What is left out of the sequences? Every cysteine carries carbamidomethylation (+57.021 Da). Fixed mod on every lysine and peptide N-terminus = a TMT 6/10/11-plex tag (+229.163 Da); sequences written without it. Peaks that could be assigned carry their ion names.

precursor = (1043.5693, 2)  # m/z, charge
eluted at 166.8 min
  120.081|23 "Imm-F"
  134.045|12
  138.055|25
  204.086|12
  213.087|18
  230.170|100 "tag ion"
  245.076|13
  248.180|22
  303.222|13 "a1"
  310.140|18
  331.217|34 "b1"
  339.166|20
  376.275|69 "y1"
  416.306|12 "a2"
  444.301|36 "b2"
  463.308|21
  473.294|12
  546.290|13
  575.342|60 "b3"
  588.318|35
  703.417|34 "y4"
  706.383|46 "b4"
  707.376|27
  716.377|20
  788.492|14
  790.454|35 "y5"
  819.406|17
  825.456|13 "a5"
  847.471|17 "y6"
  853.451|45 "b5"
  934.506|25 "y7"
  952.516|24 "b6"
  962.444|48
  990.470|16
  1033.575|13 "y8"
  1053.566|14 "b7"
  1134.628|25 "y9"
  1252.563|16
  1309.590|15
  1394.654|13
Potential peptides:
1) TLMMFVTVSGSPTEK	99%
Modified residues: only the fixed ones
Molecular formula: C87[13C]8H158N18[15N]2O27S2
Error: -0.7 ppm
Backbone bonds with an ion: 12 of 14
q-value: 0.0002
Protein: LRP chaperone MESD (MESD, Q14696)
Residues: 113-127
Protein's organism: Homo sapiens

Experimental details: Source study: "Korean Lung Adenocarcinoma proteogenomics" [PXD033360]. The specimen is from Homo sapiens. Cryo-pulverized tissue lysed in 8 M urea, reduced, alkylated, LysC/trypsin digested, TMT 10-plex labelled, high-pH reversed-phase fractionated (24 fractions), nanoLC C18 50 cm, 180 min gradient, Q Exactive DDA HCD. Experimental condition: material: lung tissue; clinical group: never-smoker lung adenocarcinoma without EGFR or ALK alteration; extract: tryptic peptides, high-pH reversed-phase fraction, global proteome; fraction: 4. Protease: trypsin. Acquisition: HCD on Q Exactive.